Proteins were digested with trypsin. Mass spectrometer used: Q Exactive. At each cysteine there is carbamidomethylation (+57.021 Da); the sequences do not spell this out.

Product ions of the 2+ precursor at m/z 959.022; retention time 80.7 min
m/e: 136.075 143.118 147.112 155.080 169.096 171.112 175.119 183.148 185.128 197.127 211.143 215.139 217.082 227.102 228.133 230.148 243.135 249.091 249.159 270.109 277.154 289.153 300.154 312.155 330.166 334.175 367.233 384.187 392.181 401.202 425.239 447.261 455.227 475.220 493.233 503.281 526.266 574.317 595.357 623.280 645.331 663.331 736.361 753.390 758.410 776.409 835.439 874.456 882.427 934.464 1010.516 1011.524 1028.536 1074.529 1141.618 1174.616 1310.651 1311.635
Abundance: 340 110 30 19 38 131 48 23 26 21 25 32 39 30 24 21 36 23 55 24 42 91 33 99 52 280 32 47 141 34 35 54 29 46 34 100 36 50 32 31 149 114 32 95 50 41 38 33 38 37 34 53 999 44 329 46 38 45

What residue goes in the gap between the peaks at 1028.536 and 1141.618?
The match is leucine or isoleucine (L/I): gap 113.082, residue mass 113.084.

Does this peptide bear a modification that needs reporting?
Nope.

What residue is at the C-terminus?
K (lysine).

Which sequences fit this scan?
{"AVYIDTIIPGTQAANLEK": "high"}

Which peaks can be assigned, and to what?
{"136.075": "immonium Y", "143.118": "a2", "147.112": "y1", "155.080": "int. PG", "171.112": "b2", "183.148": "int. IP-CO", "197.127": "int. TI-H2O", "211.143": "int. IP", "215.139": "int. TI", "217.082": "int. DT", "228.133": "int. NL", "243.135": "int. LE", "249.159": "int. YI-CO", "277.154": "int. YI", "312.155": "int. IDT-H2O", "330.166": "int. IDT", "334.175": "b3", "384.187": "int. PGTQ", "392.181": "int. YID", "447.261": "b4", "455.227": "int. PGTQA", "503.281": "y4", "574.317": "y5", "663.331": "b6", "758.410": "b7-H2O", "776.409": "b7", "874.456": "y8", "1010.516": "y10-H2O", "1028.536": "y10", "1141.618": "y11"}

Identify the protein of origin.
PDZ domain-containing protein (PANT1444_LOCUS1333, A0A7S0H6K3), residues 38 to 55.

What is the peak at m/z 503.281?
The ion at m/z 503.281 is y4, corresponding to the last 4 residues (NLEK), charge 1+.

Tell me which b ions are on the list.
b2, b3, b4, b6 and b7.